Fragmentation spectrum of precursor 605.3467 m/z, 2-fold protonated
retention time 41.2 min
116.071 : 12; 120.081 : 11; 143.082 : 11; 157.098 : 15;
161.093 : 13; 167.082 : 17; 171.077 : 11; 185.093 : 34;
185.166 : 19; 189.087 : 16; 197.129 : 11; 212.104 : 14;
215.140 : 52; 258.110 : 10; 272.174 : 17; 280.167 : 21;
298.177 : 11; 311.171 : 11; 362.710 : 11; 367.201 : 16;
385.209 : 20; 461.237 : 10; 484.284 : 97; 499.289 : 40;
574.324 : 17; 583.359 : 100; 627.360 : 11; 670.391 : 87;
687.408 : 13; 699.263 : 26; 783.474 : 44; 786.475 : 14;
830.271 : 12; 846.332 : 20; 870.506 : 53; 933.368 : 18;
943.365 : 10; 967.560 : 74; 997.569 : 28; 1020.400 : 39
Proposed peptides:
* EIPSLSPTIPR	near certain
PTMs: none
Elemental formula: C54H92N14O17
Precursor error: +1.9 ppm
Matched intensity: 60%
Bond coverage: 6 of 10
Source protein: Zinc finger protein 777 (ZNF777, Q9ULD5)
Precursor neutral mass: 1208.679 Da
Stretches of unproven order: E1-I2, P7-I9, P10-R11
Matched peaks:
157.098,PS-CO internal
167.082,PS-H2O internal
185.093,PS internal
215.140,a2
272.174,y2
280.167,IPS-H2O internal
298.177,IPS internal
385.209,PSLS internal
484.284,y9 2+
583.359,y5
670.391,y6
783.474,y7
870.506,y8
967.560,y9

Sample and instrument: Taxon: Homo sapiens. Digestion: trypsin. The experiment used HCD for fragmentation.